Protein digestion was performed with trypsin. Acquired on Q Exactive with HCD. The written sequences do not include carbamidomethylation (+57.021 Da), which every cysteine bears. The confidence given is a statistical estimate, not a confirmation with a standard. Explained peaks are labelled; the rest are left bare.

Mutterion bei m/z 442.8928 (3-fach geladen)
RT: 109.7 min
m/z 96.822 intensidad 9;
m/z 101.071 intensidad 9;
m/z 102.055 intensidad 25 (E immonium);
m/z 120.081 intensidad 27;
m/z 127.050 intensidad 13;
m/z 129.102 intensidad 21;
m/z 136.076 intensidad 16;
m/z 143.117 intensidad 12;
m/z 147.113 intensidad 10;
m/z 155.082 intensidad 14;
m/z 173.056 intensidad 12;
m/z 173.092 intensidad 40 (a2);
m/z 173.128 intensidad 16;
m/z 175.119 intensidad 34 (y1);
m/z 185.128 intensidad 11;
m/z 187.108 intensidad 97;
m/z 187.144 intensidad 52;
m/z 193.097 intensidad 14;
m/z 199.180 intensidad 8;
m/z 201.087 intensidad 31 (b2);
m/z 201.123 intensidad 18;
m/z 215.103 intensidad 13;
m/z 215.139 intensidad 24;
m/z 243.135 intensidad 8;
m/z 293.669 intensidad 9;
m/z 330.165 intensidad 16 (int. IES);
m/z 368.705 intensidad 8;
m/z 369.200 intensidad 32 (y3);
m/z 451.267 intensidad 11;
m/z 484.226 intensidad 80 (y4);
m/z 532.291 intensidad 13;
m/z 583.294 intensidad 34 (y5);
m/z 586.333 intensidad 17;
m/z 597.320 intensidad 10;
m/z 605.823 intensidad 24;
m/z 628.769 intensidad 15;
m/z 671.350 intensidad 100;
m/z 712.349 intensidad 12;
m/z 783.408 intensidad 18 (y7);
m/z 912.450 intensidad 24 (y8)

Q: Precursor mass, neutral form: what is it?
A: In daltons, 1325.657, from (m/z − 1.00728) × 3.

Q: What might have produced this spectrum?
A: AETIESLVN[+0.9840]GHR
Confidence in the match: 99%

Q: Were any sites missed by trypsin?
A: None.

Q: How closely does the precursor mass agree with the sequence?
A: Expected m/z 442.8931; deviation -0.7 ppm.